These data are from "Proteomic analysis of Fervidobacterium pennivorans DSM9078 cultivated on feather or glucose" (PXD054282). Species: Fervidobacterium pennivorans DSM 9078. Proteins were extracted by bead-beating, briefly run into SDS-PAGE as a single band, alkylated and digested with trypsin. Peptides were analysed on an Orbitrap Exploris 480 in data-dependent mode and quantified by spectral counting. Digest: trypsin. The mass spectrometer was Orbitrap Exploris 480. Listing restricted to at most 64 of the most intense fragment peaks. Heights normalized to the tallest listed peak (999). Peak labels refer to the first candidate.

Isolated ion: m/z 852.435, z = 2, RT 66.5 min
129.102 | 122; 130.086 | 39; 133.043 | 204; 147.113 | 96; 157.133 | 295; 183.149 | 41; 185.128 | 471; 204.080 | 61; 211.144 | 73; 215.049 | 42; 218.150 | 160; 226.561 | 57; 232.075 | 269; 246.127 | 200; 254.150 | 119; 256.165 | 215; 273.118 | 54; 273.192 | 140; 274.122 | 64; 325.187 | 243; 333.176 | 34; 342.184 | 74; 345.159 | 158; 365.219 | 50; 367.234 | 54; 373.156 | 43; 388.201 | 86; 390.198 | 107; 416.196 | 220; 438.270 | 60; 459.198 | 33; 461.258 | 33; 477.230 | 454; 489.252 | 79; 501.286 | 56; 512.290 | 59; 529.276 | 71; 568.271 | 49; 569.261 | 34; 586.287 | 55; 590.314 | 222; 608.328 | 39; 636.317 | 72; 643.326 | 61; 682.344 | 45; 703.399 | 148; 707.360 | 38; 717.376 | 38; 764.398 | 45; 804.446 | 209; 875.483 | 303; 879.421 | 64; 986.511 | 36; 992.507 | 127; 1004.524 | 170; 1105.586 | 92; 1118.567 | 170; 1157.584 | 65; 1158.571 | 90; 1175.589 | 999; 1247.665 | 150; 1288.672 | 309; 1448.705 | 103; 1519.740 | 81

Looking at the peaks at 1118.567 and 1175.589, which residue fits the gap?
Observed difference: 57.022. Matching residue: glycine (G). Residue mass: 57.021.

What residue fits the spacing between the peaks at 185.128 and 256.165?
The residue matching the gap of 71.037 is alanine (A), residue mass 71.037.

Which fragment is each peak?
129.10 y1-18, 130.09 y1-17, 133.04 imm. C(cam), 147.11 y1, 157.13 a2, 185.13 b2, 204.08 int. AC[Carbamidomethyl]-28, 218.15 y2, 232.08 int. AC[Carbamidomethyl], 246.13 int. C[Carbamidomethyl]I-28, 256.17 b3, 274.12 int. C[Carbamidomethyl]I, 333.18 y3, 345.16 int. LAC[Carbamidomethyl], 388.20 a4, 390.20 y4, 416.20 b4, 477.23 y5, 501.29 a5, 529.28 b5, 590.31 y6, 703.40 y7, 804.45 y8, 875.48 y9, 986.51 y10-18, 1004.52 y10, 1118.57 y11, 1157.58 y12-18, 1158.57 y12-17, 1175.59 y12, 1288.67 y13, 1448.71 y14, 1519.74 y15

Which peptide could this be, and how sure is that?
ALAC[Carbamidomethyl]IGNEATLISGDAK
Reliability: almost certain, 99%

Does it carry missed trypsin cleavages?
Missed sites: 0.

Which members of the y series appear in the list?
y1, y2, y3, y4, y5, y6, y7, y8, y9, y10, y11, y12, y13, y14 and y15.

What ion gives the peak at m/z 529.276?
At m/z 529.276: b5, corresponding to the first 5 residues (ALACI), charge 1+.

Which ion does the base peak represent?
The annotation at m/z 1175.589 is y12, which stands for the last 12 residues (GNEATLISGDAK), charge 1+.